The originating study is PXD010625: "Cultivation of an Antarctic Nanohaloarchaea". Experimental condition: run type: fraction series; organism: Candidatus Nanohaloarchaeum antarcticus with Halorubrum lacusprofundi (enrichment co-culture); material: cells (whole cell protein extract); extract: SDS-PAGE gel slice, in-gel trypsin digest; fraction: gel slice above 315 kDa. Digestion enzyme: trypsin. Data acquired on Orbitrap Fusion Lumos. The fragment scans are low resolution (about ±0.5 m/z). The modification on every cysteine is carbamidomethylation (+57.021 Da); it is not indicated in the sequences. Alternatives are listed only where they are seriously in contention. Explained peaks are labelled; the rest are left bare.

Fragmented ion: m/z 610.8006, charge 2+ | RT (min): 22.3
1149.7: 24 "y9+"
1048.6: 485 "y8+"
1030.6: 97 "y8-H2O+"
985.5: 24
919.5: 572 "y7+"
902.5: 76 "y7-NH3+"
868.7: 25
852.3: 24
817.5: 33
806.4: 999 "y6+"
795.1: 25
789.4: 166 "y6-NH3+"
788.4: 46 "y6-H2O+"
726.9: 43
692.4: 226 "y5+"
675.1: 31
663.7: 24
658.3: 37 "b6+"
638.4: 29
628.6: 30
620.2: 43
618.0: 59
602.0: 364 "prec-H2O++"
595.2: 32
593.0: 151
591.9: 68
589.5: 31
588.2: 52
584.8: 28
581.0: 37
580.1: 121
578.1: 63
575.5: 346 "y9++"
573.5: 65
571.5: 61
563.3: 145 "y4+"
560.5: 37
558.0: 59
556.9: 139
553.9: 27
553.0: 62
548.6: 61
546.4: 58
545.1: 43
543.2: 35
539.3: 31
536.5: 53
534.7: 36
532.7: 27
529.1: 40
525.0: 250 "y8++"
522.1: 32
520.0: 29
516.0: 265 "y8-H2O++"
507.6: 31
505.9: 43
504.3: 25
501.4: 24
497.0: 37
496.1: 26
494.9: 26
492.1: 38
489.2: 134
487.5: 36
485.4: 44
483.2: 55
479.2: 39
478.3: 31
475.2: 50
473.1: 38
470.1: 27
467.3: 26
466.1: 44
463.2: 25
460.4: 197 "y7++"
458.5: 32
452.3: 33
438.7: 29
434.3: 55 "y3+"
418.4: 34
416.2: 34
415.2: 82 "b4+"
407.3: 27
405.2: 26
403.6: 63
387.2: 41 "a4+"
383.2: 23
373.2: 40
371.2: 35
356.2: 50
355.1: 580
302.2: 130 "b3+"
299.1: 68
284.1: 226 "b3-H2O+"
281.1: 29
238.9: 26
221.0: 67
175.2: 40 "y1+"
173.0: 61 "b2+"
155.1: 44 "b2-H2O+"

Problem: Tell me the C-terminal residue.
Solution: That is arginine (R).

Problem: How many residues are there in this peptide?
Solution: 10 amino acid residues.

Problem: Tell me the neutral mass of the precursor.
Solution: A neutral mass of 1219.587 Da follows from (m/z − 1.00728) × 2.

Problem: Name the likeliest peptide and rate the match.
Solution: ATEINEEMKR (99%)

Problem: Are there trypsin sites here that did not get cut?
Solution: After K9; 1 in total.

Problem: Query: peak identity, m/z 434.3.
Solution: The peak at m/z 434.3 is y3+: the last 3 residues (MKR), charge 1+.

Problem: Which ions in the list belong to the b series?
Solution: b2, b3, b4 and b6.